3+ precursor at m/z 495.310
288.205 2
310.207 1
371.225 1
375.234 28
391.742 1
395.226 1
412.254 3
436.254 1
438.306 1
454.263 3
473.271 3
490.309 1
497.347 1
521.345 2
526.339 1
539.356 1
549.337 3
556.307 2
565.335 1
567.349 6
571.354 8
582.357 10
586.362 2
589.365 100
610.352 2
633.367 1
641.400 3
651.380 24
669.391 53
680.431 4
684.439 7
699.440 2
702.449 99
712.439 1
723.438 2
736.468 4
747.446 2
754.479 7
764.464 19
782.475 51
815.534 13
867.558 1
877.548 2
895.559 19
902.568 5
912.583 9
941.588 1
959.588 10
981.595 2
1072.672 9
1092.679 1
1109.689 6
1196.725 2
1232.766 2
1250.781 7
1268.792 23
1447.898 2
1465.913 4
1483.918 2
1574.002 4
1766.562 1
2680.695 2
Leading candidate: SKPVLGSIIK[hydroxyisobutyryl]SLR
Est. probability: 90%
Modified residues: hydroxyisobutyrylation on K10 | Molecular formula: C67H122N18O19 | Explained intensity: 89% | Bonds covered: 9 of 12 | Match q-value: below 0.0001 | Protein: Phenylalanine-4-hydroxylase (Pah, P16331) | Taxon: Mus musculus | Measured neutral mass: 1482.908 Da | Order not fixed by the main ion series: S1-K2, P3-V4, L12-R13
Peak identities:
y2 288.205
y3 375.234
y4 589.365
y5 702.449
y6 815.534
y7 902.568
y8 959.588
y9 1072.672
y11 1268.792
b4 412.254
b6 582.357
b7 669.391
b8 782.475
b8^2 391.742
b9 895.559
b10 1109.689
b11 1196.725
y4-H2O 571.354
y5-H2O 684.439
y11-H2O 1250.781
b4-NH3 395.226
b6-NH3 565.335
b7-H2O 651.380
b8-H2O 764.464
b9-H2O 877.548
a7 641.400
a8 754.479
a9 867.558
precursor 1483.918
LGSI internal 371.225
KPVL internal 438.306
PVLGS internal 454.263
PVLGSI internal 567.349

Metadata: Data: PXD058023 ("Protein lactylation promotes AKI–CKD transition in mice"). The sample was sourced from Mus musculus. Sample conditions: material: kidney. Cleavage enzyme: trypsin. The instrument was timsTOF Pro. Note that fragments of known charge are reported as if singly charged.